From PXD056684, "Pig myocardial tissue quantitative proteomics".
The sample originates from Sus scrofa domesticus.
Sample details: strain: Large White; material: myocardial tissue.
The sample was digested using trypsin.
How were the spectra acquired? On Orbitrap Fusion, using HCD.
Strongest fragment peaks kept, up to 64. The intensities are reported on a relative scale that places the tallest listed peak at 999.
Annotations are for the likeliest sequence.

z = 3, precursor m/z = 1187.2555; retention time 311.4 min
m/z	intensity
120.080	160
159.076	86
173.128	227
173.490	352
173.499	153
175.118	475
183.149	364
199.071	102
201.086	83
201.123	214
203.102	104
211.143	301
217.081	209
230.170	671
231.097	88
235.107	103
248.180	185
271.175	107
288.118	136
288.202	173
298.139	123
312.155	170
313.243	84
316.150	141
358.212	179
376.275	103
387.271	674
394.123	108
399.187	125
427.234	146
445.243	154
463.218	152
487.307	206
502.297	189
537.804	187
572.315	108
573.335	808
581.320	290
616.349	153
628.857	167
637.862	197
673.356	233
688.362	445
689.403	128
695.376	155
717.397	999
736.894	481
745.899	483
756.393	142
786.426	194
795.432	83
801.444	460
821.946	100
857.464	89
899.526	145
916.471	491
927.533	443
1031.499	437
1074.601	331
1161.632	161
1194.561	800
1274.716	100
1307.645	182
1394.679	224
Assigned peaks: {"y1 +R": 175.12, "y2 +L": 288.20, "y3 +V": 387.27, "y4 +D": 502.30, "y5 +A": 573.34, "y6 +D": 688.36, "y7 +I": 801.44, "y8 +D": 916.47, "y9 +D": 1031.50, "y10 +Y": 1194.56, "y11 +I": 1307.65, "y12 +S": 1394.68, "b2 +TE": 231.10, "b4 +EK(+229.16)": 717.40, "b6 +PI": 927.53, "b7 +F": 1074.60, "b7^2+": 537.80, "b8 +S": 1161.63, "b8^2+": 581.32, "b9 +L": 1274.72, "b9^2+": 637.86, "b10^2+ +D": 695.38, "b11^2+ +T": 745.90, "b12^2+ +V": 795.43, "y2-17": 271.18, "b8-18^2+": 572.32, "b9-18^2+": 628.86, "b11-18^2+": 736.89, "b12-18^2+": 786.43, "b13-18^2+": 821.95, "a2": 203.10, "a4": 689.40, "internal-AS": 159.08, "internal-SL-28": 173.13, "internal-PI-28": 183.15, "internal-DT-18": 199.07, "internal-AE": 201.09, "internal-SL": 201.12, "internal-PI": 211.14, "internal-DT": 217.08, "internal-FS": 235.11, "internal-SAE": 288.12, "internal-SLD-18": 298.14, "internal-SLD": 316.15, "internal-PIF": 358.21, "internal-YDD": 394.12, "internal-PIFS": 445.24, "internal-FSLD": 463.22, "internal-EK(+229.16)": 487.31, "internal-EEK(+229.16)": 616.35, "internal-PIFSLD": 673.36, "Imm-F": 120.08, "intact tag": 230.17}
Top hit: TEEK(+229.16)PIFSLDTVASAESMSIYDDIDADVLR
Probability correct: 99%
Also possible: n/a
Modified residues: a TMT 6/10/11-plex tag on K4
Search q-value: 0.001
Source protein: ATP synthase subunit gamma (ATP5C1, A0A0B8RW24)
Residues: 198-227
Protein's organism: Sus scrofa
Order taken from the database: T1-E2, E3-K4, P5-I6, A13-M18